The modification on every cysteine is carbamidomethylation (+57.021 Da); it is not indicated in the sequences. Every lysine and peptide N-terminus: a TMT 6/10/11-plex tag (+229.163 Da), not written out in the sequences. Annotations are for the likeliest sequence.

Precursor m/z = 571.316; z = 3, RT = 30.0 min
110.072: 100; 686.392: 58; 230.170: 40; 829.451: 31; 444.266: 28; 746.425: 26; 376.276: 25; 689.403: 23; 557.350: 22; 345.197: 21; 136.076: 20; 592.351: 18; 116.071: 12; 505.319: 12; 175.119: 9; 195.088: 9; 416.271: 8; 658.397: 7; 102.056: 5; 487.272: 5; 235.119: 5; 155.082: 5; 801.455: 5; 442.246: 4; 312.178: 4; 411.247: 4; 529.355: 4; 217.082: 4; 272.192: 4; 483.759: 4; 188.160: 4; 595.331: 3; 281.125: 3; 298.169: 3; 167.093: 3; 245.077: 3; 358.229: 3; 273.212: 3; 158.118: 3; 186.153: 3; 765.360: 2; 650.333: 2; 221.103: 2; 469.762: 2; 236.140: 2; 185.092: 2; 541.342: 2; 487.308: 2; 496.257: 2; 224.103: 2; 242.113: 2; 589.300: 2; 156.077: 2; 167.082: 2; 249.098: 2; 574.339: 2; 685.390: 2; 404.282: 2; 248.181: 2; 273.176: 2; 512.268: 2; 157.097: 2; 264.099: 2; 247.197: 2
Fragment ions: 102.056 (imm E), 110.072 (imm H), 155.082 (internal GP), 157.097 (internal PS-CO), 167.082 (internal PS-H2O), 167.093 (internal HG-CO), 185.092 (internal PS), 195.088 (internal HG), 217.082 (internal SE), 224.103 (internal GPS-H2O), 230.170 (tag ion), 242.113 (internal GPS), 281.125 (internal E[Methyl]H), 345.197 (b1), 376.276 (y1), 416.271 (a2), 442.246 (y6²⁺), 444.266 (b2), 483.759 (b6²⁺), 487.308 (y2-H2O), 505.319 (y2), 512.268 (b7²⁺), 529.355 (a3), 557.350 (b3), 574.339 (y3-H2O), 592.351 (y3), 658.397 (a4), 686.392 (b4), 689.403 (y4), 746.425 (y5), 801.455 (a5), 829.451 (b5)
Sequences that fit:
1. DVIEE[Methyl]HGPSEK: 0.90
PTMs: methylation on E5
Elemental formula: C69[13C]8H124N16[15N]2O25
Monoisotopic mass: 1710.9194 Da
Cleavages seen: 10 of 10
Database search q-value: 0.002
From protein: RNA-binding protein FXR1 (Fxr1, Q61584)
Position in protein: 624-634
Residues the ladder does not order: none

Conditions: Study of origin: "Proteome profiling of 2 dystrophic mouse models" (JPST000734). Organism(s): Mus musculus. Sample conditions: strain: C57BL/6 background; material: tibialis anterior muscle; health: mixed: healthy and Duchenne muscular dystrophy models; time: 16 weeks of age; multiplexed genotypes: wild type, mdx, mdx52 (3 mice each); fraction: IEF fraction 55. Protease for the digest: trypsin. Instrument: Q Exactive; fragmentation: HCD.